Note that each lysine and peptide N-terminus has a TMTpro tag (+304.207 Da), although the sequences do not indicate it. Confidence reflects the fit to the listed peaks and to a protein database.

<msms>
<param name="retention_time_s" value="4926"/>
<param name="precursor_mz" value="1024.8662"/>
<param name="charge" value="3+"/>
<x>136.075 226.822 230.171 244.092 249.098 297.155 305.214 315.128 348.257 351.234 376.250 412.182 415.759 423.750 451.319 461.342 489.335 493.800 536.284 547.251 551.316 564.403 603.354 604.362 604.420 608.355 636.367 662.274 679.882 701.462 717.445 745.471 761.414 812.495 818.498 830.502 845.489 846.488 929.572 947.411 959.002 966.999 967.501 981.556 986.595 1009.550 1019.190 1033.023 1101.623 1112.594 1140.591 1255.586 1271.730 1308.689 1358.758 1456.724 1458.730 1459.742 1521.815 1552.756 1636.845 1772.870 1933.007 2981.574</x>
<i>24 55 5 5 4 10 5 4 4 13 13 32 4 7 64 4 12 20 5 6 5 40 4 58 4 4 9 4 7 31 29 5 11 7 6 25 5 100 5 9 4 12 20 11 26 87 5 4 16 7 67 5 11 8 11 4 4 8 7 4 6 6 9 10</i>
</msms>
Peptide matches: {"ALDIEYMPAQDYSGLDGVEHIK": "secure"}
Monoisotopic mass: 3071.5771 Da
Matched intensity: 84%
Cleavages seen: 19 of 21
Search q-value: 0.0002
Species: Bdellovibrio bacteriovorus
Neutral mass: 3071.577 Da
Matched peaks: 136.075 -> Imm-Y | 244.092 -> QD internal | 297.155 -> PAQ internal | 305.214 -> cleaved tag | 315.128 -> AQD internal | 348.257 -> a1+ | 351.234 -> y3++ | 376.250 -> b1+ | 412.182 -> PAQD internal | 415.759 -> y4++ | 451.319 -> y1+ | 461.342 -> a2+ | 489.335 -> b2+ | 493.800 -> y6++ | 551.316 -> y7++ | 564.403 -> y2+ | 604.362 -> b3+ | 636.367 -> y9++ | 662.274 -> PAQDYS internal | 679.882 -> y10++ | 701.462 -> y3+ | 717.445 -> b4+ | 761.414 -> y11++ | 812.495 -> y4-H2O+ | 818.498 -> a5+ | 830.502 -> y4+ | 846.488 -> b5+ | 929.572 -> y5+ | 966.999 -> y15++ | 967.501 -> y15++ 13C | 981.556 -> a6+ | 986.595 -> y6+ | 1009.550 -> b6+ | 1019.190 -> p-NH3+++ | 1101.623 -> y7+ | 1112.594 -> a7+ | 1140.591 -> b7+ | 1271.730 -> y9+ | 1308.689 -> b9+ | 1358.758 -> y10+ | 1521.815 -> y11+ | 1636.845 -> y12+ | 1933.007 -> y15+

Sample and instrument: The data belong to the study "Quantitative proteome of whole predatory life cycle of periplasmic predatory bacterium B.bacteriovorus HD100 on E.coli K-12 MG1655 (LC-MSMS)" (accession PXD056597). Source species: Bdellovibrio bacteriovorus HD100. The peptides come from proteins digested with trypsin. Instrument | Orbitrap Fusion Lumos.